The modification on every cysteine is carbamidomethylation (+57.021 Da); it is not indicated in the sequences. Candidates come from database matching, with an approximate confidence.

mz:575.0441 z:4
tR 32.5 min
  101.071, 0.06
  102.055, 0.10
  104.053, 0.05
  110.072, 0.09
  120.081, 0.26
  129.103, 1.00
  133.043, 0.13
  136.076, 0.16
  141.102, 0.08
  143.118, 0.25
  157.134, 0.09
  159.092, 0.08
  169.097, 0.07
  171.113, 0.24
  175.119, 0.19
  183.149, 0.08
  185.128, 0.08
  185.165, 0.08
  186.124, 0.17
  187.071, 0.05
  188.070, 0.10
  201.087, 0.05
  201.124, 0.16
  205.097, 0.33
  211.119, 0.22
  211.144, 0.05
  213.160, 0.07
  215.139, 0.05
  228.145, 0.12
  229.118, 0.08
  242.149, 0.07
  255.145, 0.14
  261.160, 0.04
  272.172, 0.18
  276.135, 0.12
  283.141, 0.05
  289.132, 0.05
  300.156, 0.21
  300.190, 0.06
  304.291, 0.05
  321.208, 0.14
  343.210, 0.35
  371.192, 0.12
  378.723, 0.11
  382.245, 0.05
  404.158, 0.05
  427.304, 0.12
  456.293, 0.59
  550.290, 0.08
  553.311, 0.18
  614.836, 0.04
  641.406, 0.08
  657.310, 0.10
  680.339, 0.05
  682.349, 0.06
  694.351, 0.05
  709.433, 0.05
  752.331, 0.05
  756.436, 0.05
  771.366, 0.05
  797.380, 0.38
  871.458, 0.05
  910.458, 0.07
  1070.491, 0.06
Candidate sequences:
  ARPLDEDLCKDIDDGKIAPR	near certain, 99%
Calculated mass: 2296.1481 Da
Mass error: -0.4 ppm
Matched intensity: 42%
Backbone bonds with an ion: 15 of 19
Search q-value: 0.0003
Observed mass: 2296.147 Da
Residues the ladder does not order: A1-R2, P3-D5, G15-K16
Annotated peaks: E immonium 102.06 | C(cam) immonium 133.04 | y1 175.12 | b2-NH3 211.12 | b2 228.15 | y2-NH3 255.15 | y2 272.17 | y6++ 321.21 | y3 343.21 | y7++ 378.72 | CKD internal 404.16 | y4 456.29 | y10++ 550.29 | b5 553.31 | y6 641.41 | b11++ 657.31 | b6 682.35 | y12++ 694.35 | y7 756.44 | b13++ 771.37 | b7 797.38 | y8 871.46 | b8 910.46 | b9 1070.49

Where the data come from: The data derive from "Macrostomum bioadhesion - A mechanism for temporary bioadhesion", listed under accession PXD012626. Taxon: Macrostomum lignano. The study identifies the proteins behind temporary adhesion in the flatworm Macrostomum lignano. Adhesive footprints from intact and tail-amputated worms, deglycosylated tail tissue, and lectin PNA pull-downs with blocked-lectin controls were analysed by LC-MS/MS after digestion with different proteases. Conditions of this sample: strain: DV1. The digesting enzyme was trypsin. Instrument = Q Exactive; fragmentation = HCD.